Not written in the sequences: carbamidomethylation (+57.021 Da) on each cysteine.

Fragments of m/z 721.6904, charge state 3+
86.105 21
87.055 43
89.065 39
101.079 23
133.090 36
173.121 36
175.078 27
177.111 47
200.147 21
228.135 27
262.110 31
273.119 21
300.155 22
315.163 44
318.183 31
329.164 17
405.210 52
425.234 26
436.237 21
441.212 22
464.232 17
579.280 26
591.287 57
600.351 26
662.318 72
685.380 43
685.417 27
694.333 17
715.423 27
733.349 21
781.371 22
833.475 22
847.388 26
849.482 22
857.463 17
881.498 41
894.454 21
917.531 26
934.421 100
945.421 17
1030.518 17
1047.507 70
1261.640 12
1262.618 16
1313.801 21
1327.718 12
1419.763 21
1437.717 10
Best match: SLNLEGIFNQLSNAAWSGNK
Conf.: high
PTMs: none; Monoisotopic mass: 2162.0756 Da; Precursor error: -12.1 ppm; Matched intensity: 41%; Cleavages seen: 9 of 19; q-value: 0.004; Protein's organism: Helicobacter pylori; Precursor neutral mass: 2162.049 Da
Matched peaks: 87.06 = Imm-N, 273.12 = internal SNA, 300.16 = internal LEG, 315.16 = b3, 318.18 = y3, 405.21 = y4, 579.28 = y11-H2O^2, 591.29 = y5, 662.32 = y6, 733.35 = y7, 847.39 = y8, 934.42 = y9, 1047.51 = y10

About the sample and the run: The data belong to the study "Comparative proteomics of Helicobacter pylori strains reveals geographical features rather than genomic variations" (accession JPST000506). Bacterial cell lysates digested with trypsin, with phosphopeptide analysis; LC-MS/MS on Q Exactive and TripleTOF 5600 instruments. The peptides result from digestion with trypsin.